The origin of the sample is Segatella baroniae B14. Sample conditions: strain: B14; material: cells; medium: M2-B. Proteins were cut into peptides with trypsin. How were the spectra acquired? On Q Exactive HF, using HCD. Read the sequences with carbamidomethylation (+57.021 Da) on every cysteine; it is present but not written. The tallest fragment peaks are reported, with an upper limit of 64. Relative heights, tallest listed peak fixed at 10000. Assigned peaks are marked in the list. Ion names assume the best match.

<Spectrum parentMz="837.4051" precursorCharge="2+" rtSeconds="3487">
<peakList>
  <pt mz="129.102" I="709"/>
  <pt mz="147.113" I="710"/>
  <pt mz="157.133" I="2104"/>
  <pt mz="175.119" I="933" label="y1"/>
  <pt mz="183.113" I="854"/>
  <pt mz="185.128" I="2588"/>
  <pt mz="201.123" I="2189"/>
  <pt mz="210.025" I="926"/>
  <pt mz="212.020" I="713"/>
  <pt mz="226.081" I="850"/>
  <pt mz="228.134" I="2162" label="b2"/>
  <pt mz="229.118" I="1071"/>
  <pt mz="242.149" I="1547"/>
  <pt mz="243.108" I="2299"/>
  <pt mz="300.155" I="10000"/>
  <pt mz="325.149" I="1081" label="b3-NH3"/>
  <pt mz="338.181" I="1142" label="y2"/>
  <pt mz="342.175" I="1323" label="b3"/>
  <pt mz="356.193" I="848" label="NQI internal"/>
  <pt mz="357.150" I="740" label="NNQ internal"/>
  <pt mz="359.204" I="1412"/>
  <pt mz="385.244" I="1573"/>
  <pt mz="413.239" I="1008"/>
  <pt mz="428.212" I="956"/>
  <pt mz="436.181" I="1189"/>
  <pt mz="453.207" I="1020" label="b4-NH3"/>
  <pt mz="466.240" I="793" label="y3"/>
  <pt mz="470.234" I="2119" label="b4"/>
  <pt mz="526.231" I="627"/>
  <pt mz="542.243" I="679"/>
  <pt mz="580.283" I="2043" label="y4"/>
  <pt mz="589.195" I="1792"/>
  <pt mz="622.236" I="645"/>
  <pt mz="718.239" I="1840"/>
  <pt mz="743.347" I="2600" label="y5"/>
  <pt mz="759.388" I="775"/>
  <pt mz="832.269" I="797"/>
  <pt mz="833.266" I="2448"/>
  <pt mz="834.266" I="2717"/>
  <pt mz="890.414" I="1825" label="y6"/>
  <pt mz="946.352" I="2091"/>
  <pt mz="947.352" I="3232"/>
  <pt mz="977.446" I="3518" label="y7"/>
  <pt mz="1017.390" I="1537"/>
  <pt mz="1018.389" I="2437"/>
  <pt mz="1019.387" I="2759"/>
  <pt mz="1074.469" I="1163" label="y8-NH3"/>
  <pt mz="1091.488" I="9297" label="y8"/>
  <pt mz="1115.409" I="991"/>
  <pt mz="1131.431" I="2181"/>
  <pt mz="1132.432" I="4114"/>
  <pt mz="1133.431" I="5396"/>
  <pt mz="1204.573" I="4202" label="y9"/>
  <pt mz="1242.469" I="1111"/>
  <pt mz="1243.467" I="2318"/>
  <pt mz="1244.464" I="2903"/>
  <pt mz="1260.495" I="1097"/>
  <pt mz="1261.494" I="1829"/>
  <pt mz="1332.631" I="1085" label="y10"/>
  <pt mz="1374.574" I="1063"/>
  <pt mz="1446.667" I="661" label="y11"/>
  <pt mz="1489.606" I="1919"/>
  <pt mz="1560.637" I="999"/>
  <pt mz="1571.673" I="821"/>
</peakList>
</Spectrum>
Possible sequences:
- LNNQINSFYNQYR	very strong
Modifications: none; Formula: C74H108N22O23; Theoretical neutral mass: 1672.7958 Da; Intensity explained: 32%; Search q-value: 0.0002; Protein's organism: Segatella baroniae; Residues whose order the peaks leave open: L1-N2